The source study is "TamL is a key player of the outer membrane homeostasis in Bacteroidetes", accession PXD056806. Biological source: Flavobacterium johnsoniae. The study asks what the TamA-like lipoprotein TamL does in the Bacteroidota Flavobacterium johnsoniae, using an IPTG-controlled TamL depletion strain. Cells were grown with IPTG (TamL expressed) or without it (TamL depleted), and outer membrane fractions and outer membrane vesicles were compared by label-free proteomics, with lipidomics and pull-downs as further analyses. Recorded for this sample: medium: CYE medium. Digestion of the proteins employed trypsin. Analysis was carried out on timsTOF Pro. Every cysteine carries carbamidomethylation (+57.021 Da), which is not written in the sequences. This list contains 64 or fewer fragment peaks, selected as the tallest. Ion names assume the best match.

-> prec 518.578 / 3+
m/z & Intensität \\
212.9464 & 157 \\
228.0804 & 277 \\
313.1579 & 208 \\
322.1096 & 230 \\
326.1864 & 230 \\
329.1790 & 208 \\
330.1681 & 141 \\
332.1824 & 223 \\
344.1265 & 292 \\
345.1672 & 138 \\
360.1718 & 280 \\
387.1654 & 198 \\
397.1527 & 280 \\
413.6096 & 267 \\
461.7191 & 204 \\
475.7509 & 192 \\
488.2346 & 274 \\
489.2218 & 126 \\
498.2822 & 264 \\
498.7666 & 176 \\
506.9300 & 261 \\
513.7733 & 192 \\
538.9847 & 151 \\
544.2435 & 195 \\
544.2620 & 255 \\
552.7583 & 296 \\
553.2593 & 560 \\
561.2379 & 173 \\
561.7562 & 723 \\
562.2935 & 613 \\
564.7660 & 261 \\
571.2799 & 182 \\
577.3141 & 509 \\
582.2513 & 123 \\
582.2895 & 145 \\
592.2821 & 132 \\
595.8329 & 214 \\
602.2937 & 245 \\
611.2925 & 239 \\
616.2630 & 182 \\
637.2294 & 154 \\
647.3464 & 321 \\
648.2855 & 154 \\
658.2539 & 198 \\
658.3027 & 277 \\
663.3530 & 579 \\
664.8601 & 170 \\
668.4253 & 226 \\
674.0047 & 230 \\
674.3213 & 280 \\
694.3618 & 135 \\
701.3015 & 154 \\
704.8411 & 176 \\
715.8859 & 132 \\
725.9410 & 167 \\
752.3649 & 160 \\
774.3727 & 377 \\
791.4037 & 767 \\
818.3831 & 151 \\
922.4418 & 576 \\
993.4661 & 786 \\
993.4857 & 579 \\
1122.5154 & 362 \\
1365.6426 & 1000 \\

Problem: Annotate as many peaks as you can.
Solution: 228.0804 is b3-H2O, 461.7191 is y8^2, 488.2346 is y9-H2O^2, 552.7583 is y10-H2O^2, 553.2593 is y10-NH3^2, 561.2379 is b6, 561.7562 is y10^2, 562.2935 is y5, 602.2937 is y11-H2O^2, 611.2925 is y11^2, 663.3530 is y6, 674.3213 is y13-H2O^2, 774.3727 is y7-NH3, 791.4037 is y7, 922.4418 is y8, 993.4857 is y9, 1122.5154 is y10, 1365.6426 is y13

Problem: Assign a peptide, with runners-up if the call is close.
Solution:
  GMGSVEAMQTGSKDR | fairly confident

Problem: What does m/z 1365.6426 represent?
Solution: Ion y13 is the peak at m/z 1365.6426: the last 13 residues (GSVEAMQTGSKDR), charge 1+.

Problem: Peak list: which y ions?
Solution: y5, y6, y7, y8, y9, y10, y11 and y13.

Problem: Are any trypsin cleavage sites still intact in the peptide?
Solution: No cut occurred after K13, so the count is 1.